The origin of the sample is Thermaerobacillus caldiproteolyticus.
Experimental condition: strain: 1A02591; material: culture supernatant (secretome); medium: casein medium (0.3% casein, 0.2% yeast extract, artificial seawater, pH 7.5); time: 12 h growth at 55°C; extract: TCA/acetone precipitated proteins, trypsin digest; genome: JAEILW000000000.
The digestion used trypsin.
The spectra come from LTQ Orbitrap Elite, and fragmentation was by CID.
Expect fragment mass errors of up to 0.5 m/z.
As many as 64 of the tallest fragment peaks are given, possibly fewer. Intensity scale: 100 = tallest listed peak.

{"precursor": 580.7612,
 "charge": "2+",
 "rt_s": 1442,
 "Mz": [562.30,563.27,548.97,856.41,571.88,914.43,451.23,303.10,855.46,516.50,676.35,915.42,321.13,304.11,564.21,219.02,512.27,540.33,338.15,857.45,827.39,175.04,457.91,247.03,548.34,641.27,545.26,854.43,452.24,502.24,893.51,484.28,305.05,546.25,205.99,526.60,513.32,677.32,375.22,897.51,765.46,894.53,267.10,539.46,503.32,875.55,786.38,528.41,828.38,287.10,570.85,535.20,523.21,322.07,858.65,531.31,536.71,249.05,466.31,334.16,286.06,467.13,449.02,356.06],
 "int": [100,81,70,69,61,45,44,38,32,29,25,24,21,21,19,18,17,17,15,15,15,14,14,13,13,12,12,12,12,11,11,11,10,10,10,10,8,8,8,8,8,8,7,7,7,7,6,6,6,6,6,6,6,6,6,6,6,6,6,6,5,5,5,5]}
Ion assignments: {"a2": 219.02, "b2": 247.03, "y5^2": 321.13, "b3": 334.16, "y3": 375.22, "y7^2": 457.91, "b4-H2O": 502.24, "y4": 512.27, "precursor-H2O^2": 571.88, "y5": 641.27, "b6": 786.38, "y6": 827.39, "y6 isotope": 828.38, "y7-NH3": 897.51, "y7": 914.43, "y7 isotope": 915.42}
Assignment: M[Oxidation]VSWEHNNK (confidence 99%)
Modified residues: oxidation on M1
Formula: C49H73N15O16S
Monoisotopic mass: 1159.5080 Da
Bond coverage: 5 of 8
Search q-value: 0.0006
Stretches of unproven order: M1-V2, N7-K9